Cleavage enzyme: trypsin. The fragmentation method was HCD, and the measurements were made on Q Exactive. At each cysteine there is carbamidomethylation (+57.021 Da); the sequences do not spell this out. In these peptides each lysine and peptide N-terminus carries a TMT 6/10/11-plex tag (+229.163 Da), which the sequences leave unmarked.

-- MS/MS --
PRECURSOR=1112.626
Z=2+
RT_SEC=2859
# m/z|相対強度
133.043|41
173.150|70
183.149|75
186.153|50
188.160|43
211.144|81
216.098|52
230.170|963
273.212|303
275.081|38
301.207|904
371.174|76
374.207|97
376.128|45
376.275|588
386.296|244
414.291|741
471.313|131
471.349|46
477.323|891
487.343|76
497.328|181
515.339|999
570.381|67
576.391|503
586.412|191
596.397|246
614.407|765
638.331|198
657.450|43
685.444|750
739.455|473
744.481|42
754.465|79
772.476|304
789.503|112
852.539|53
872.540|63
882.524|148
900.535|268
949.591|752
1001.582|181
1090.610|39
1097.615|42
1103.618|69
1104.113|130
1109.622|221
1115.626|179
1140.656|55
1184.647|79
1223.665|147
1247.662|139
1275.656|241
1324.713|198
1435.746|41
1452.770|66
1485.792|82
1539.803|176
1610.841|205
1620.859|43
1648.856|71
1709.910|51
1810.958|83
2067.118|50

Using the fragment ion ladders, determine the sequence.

Precursor: m/z 1112.626; charge: 2+; neutral mass: 2223.237 Da.

The y series is read from the C-terminus and starts from water plus a proton (19.018):
y1 376.275: +357.257 = K(+229.16)
y2 477.323: +101.048 = T
y3 576.391: +99.068 = V
y4 739.455: +163.064 = Y
y5 852.539: +113.084 = L/I
y6 949.591: +97.052 = P
y7 1109.622: +160.031 = C(+57.02)
y8 1223.665: +114.043 = N
y9 1324.713: +101.048 = T
y10 1452.770: +128.057 = Q
y11 1539.803: +87.033 = S
y12 1610.841: +71.038 = A
y13 1709.910: +99.069 = V
y14 1810.958: +101.048 = T
Step from the last y ion to MH+: 413.29 = a gap, perhaps A + L/I, after taking off the terminal +229.16

b series, read from the N-terminus, starting from a proton (1.007):
b1 301.207: +300.200 = A with the terminal +229.16
b2 414.291: +113.084 = L/I
b3 515.339: +101.048 = T
b4 614.407: +99.068 = V
b5 685.444: +71.037 = A
b6 772.476: +87.032 = S
b7 900.535: +128.059 = Q
b8 1001.582: +101.047 = T
b9 1115.626: +114.044 = N
b10 1275.656: +160.030 = C(+57.02)
b12 1485.792: +210.136 = a gap, perhaps L/I + P
b13 1648.856: +163.064 = Y
Last b -> MH+ - H2O (whole peptide): 557.38 = an open gap

For the matched peptide, AITVASQTNCPLYVTK, the calculated mass is 2223.234 Da. The ladders do not distinguish L from I.

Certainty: near certain
Explained peaks:
mz,ion
133.043,immonium C(cam)
183.149,int. PL-28
211.144,int. PL
216.098,int. SQ
230.170,tag ion
273.212,a1
275.081,int. NC
301.207,b1
371.174,int. CPL
374.207,int. PLY
376.128,int. TNC
376.275,y1
386.296,a2
414.291,b2
477.323,y2
487.343,a3
497.328,b3-18
515.339,b3
576.391,y3
586.412,a4
596.397,b4-18
614.407,b4
657.450,a5
685.444,b5
739.455,y4
744.481,a6
754.465,b6-18
772.476,b6
852.539,y5
872.540,a7
882.524,b7-18
900.535,b7
949.591,y6
1001.582,b8
1097.615,b9-18
1103.618,precursor-18(2+)
1104.113,precursor-17(2+)
1109.622,y7
1115.626,b9
1223.665,y8
1247.662,a10
1275.656,b10
1324.713,y9
1435.746,y10-17
1452.770,y10
1485.792,b12
1539.803,y11
1610.841,y12
1620.859,a13
1648.856,b13
1709.910,y13
1810.958,y14